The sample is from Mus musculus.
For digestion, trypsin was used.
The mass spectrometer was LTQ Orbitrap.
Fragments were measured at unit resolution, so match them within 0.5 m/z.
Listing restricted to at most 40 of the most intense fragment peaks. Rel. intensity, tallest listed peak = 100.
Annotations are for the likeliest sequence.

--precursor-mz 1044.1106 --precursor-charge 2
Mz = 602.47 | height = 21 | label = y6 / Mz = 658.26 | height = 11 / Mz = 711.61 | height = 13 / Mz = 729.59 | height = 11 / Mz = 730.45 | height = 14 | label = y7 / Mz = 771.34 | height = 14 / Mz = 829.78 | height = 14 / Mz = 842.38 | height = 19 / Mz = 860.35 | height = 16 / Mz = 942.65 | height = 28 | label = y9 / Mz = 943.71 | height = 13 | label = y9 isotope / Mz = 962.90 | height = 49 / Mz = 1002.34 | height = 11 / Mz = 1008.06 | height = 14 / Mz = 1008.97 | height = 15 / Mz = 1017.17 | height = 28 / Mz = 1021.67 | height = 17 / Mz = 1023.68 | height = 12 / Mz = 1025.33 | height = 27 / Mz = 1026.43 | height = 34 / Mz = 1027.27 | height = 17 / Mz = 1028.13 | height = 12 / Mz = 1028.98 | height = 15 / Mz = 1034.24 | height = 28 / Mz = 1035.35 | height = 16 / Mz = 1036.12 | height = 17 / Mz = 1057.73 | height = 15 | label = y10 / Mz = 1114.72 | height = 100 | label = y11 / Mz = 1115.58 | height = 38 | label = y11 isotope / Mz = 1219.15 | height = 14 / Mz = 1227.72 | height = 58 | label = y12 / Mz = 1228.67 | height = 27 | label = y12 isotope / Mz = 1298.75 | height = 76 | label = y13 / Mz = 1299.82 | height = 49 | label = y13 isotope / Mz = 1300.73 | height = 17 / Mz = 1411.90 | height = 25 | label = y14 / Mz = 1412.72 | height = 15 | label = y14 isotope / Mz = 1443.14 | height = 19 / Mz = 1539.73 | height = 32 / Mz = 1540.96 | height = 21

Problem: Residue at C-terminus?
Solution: Lysine, i.e. K.

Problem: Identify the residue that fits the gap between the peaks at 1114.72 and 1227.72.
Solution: The distance between the peaks is 113.00, which fits the residue mass of leucine or isoleucine (L/I), 113.08.

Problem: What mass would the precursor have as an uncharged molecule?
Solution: Applying (m/z − 1.00728) × 2 yields 2086.207 Da.

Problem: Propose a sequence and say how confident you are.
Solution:
- LSSFIGAIAIGDLVKSTLGPK: confident, 99%